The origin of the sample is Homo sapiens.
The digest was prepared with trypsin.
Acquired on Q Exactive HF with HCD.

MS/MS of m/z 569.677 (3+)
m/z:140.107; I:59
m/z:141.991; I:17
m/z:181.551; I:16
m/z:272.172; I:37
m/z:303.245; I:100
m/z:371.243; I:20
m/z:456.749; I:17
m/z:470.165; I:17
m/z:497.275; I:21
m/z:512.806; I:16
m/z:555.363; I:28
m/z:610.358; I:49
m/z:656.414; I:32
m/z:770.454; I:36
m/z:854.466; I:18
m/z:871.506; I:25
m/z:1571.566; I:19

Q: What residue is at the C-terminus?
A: Arginine (R).

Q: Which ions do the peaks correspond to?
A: 272.172 (y2); 371.243 (y3); 497.275 (b5); 555.363 (y4); 610.358 (b6); 656.414 (y5); 770.454 (y6); 854.466 (y7-NH3); 871.506 (y7)

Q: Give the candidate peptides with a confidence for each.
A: SPALQILLTNTK(+56.03)VPR (90%)